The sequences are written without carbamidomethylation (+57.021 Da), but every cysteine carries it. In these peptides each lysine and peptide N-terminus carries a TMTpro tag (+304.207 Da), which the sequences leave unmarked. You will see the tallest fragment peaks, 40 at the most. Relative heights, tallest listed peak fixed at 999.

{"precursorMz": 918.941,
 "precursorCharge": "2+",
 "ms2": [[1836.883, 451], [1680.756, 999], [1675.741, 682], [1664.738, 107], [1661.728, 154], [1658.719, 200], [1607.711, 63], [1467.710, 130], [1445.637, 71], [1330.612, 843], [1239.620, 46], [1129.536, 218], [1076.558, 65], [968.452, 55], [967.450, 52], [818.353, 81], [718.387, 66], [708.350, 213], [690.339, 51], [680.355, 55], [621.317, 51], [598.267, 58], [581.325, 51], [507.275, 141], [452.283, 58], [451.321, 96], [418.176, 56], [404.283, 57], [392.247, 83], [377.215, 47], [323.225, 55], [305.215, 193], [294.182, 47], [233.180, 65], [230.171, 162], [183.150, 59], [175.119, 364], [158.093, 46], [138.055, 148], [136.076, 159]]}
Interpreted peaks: 175.12 (y(1)), 598.27 (y(4)), 818.35 (y(6)), 1129.54 (y(9)), 1330.61 (y(12)), 1445.64 (y(13)), 392.25 (b(1)), 507.28 (b(2)), 621.32 (b(4)), 708.35 (b(5)), 1076.56 (b(9)), 1239.62 (b(10)), 158.09 (y(1)-NH3), 418.18 (y(3)-NH3), 690.34 (b(5)-H2O), 680.36 (a(5)), 1836.88 (precursor), 136.08 (Imm-Y), 305.22 (intact tag)
Potential peptides:
* SDGGSPITGYYMER (very strong)
Elemental formula: C73[13C]7H122N18[15N]2O27S
Bond coverage: 8 of 13
Protein: Titin (TTN, Q8WZ42)
Location: 18656-18669
Order not shown by the fragments: P6-T8, Y11-E13

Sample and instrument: Organism(s): Homo sapiens. Peptides were produced with trypsin as the protease. The measurements were made on Q Exactive HF-X. Fragment m/z values are singly charged equivalents where a charge could be assigned, and as recorded otherwise.